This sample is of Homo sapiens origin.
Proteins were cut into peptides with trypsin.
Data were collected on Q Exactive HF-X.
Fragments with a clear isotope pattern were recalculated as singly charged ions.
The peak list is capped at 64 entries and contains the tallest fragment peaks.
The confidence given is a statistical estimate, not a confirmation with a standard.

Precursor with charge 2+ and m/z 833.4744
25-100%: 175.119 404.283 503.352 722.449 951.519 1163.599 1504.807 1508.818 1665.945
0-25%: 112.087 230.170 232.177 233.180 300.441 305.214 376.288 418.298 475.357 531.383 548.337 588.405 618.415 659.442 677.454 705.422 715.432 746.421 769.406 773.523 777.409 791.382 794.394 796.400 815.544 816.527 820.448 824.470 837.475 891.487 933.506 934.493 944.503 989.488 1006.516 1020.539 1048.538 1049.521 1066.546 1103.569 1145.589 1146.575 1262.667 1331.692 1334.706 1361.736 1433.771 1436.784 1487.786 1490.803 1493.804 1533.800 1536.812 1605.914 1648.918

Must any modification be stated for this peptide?
Yes. On the peptide: a TMTpro tag on the N-terminus, deamidation on N4 and a TMTpro tag on K7.

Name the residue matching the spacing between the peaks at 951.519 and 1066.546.
Subtraction gives 115.027, which matches the residue mass of asparagine (N) with deamidation (115.027).

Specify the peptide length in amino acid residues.
Length: 9 residues.

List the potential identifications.
[+304.2071]-VVPN[+0.9840]NDK[+304.2071]DR (prob. 0.99)

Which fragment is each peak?
* 951.519 = y5
* 1665.945 = p
* 404.283 = b1
* 1163.599 = y7
* 503.352 = b2
* 722.449 = y3
* 175.119 = y1
* 1066.546 = y6
* 376.288 = a1
* 715.432 = b4
* 934.493 = y5-NH3
* 305.214 = intact tag
* 989.488 = internal-PN[+0.9840]NDK[+304.2071]D
* 1262.667 = y8
* 1145.589 = y7-H2O
* 1146.575 = y7-NH3
* 1049.521 = y6-NH3
* 777.409 = internal-N[+0.9840]NDK[+304.2071]
* 944.503 = b6
* 1048.538 = y6-H2O
* 824.470 = p-H2O^2
* 475.357 = a2
* 837.475 = y4
* 933.506 = y5-H2O
* 705.422 = y3-NH3
* 820.448 = y4-NH3
* 112.087 = immonium R-NH3
* 746.421 = b8^2
* 548.337 = internal-DK[+304.2071]

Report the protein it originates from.
Filamin-C (FLNC, Q14315), residues 326 to 334.

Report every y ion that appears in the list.
y1, y3, y4, y5, y6, y7 and y8.